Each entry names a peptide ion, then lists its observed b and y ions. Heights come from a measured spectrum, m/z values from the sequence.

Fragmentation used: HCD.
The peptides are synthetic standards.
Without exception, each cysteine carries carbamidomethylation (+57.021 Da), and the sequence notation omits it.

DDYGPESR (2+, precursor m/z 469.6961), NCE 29
175.119:4.0 y1;
231.061:18.0 b2;
244.627:19.0 y4^2;
262.151:17.0 y2;
273.138:2.0 y5^2;
354.669:9.0 y6^2;
391.194:3.0 y3;
394.124:3.0 b3;
451.146:2.0 b4;
488.246:49.0 y4;
545.268:100.0 y5;
708.331:34.0 y6

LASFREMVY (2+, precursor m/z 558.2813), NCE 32
182.081:52.0 y1;
185.128:26.0 b2;
272.160:3.0 b3;
281.150:9.0 y2;
352.690:3.0 b6^2;
575.330:3.0 b5;
697.334:5.0 y5;
704.373:15.0 b6;
835.413:53.0 b7;
844.402:12.0 y6;
931.434:100.0 y7;
934.482:42.0 b8;
1002.471:41.0 y8

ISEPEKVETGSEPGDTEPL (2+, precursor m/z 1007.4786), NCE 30
132.102:5.0 y1;
229.155:100.0 y2;
358.197:2.0 y3;
556.261:3.0 b5;
684.356:7.0 b6;
728.346:26.0 y7;
778.360:2.0 b15^2;
783.425:10.0 b7;
893.405:2.0 b17^2;
912.467:9.0 b8;
1013.515:6.0 b9;
1070.536:3.0 b10;
1157.568:4.0 b11;
1286.611:25.0 b12;
1785.802:8.0 b17

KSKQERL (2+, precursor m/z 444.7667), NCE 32
216.134:9.0 b2;
288.203:6.0 y2;
337.203:5.0 y5^2;
379.219:4.0 b6^2;
380.719:7.0 y6^2;
417.246:7.0 y3;
545.304:29.0 y4;
673.399:32.0 y5;
760.431:100.0 y6

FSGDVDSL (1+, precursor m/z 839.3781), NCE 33
132.102:3.0 y1;
219.134:9.0 y2;
235.108:42.0 b2;
292.129:8.0 b3;
334.161:4.0 y3;
407.156:100.0 b4;
506.225:14.0 b5;
621.251:10.0 b6;
708.284:4.0 b7

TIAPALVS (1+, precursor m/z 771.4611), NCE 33
205.118:7.6 y2;
215.139:44.3 b2;
286.176:29.1 b3;
318.202:10.1 y3;
383.229:26.6 b4;
389.239:2.5 y4;
454.266:36.7 b5;
486.292:100.0 y5;
557.329:19.0 y6;
567.350:29.1 b6;
666.419:7.6 b7

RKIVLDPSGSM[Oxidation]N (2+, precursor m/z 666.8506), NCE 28
133.061:6.0 y1;
280.096:22.0 y2;
285.203:3.0 b2;
367.128:9.0 y3;
398.287:9.0 b3;
424.150:7.0 y4;
455.279:1.0 b8^2;
483.790:3.0 b9^2;
497.356:13.0 b4;
511.182:3.0 y5;
527.306:15.0 b10^2;
600.824:33.0 b11^2;
608.234:83.0 y6;
610.440:27.0 b5;
723.261:13.0 y7;
725.467:100.0 b6;
822.520:3.0 b7;
836.345:4.0 y8;
909.552:9.0 b8;
935.414:2.0 y9;
966.573:9.0 b9;
1200.641:2.0 b11

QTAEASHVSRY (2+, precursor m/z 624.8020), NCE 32
230.114:20.0 b2;
301.151:6.0 b3;
331.174:15.0 y5^2;
338.182:5.0 y2;
374.690:15.0 y6^2;
410.209:15.0 y7^2;
425.214:62.0 y3;
430.193:4.0 b4;
474.730:10.0 y8^2;
510.249:26.0 y9^2;
524.283:51.0 y4;
534.265:31.0 b10^2;
560.773:19.0 y10^2;
661.342:58.0 y5;
748.374:86.0 y6;
819.411:87.0 y7;
948.453:58.0 y8;
1019.490:100.0 y9;
1120.538:16.0 y10

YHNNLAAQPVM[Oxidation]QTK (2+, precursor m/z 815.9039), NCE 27
147.113:2.7 y1;
248.160:8.1 y2;
301.130:100.0 b2;
376.219:8.1 y3;
415.172:18.9 b3;
523.254:16.2 y4;
529.215:18.9 b4;
642.299:45.9 b5;
713.337:32.4 b6;
719.376:89.2 y6;
734.372:32.4 y13^2;
847.434:16.2 y7;
912.432:54.1 b8;
918.471:37.8 y8;
989.508:54.1 y9;
1102.593:13.5 y10;
1108.553:8.1 b10;
1216.635:16.2 y11;
1255.589:2.7 b11;
1330.678:48.7 y12

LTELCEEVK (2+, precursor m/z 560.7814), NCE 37
147.113:56.7 y1;
215.139:94.6 b2;
246.181:71.6 y2;
332.652:6.8 y5^2;
344.182:27.0 b3;
375.224:40.6 y3;
389.194:5.4 y6^2;
504.266:44.6 y4;
664.297:100.0 y5;
777.381:89.2 y6;
906.424:77.1 y7;
1007.471:58.1 y8

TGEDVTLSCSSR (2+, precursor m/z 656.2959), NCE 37
159.076:33.0 b2;
175.119:7.0 y1;
262.151:4.0 y2;
288.119:16.0 b3;
349.183:7.0 y3;
403.146:32.0 b4;
502.214:3.0 b5;
509.214:13.0 y4;
596.246:48.0 y5;
709.330:41.0 y6;
810.377:100.0 y7;
909.446:27.0 y8;
1024.473:30.0 y9;
1153.515:5.0 y10;
1210.537:3.0 y11

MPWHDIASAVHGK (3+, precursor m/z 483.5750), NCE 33
147.113:31.0 y1;
204.134:43.0 y2;
220.634:3.0 y4^2;
229.101:4.0 b2;
276.623:4.0 b4^2;
299.669:14.0 y6^2;
334.136:28.0 b5^2;
335.188:8.0 y7^2;
341.193:100.0 y3;
390.679:4.0 b6^2;
415.180:6.0 b3;
426.197:2.0 b7^2;
440.262:28.0 y4;
511.299:32.0 y5;
517.773:92.0 y10^2;
598.331:93.0 y6;
610.812:34.0 y11^2;
659.339:82.0 y12^2;
667.266:48.0 b5;
669.368:88.0 y7;
780.350:11.0 b6;
782.452:21.0 y8;
851.387:4.0 b7;
897.479:42.0 y9;
1009.456:5.0 b9;
1034.538:31.0 y10

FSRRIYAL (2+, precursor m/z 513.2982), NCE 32
132.102:98.2 y1;
203.139:100.0 y2;
235.108:48.2 b2;
274.159:69.6 b4^2;
330.701:17.9 b5^2;
366.202:12.5 y3;
391.209:10.7 b3;
396.248:17.9 y6^2;
412.232:57.1 b6^2;
439.764:28.6 y7^2;
447.751:98.2 b7^2;
547.310:8.9 b4;
635.388:28.6 y5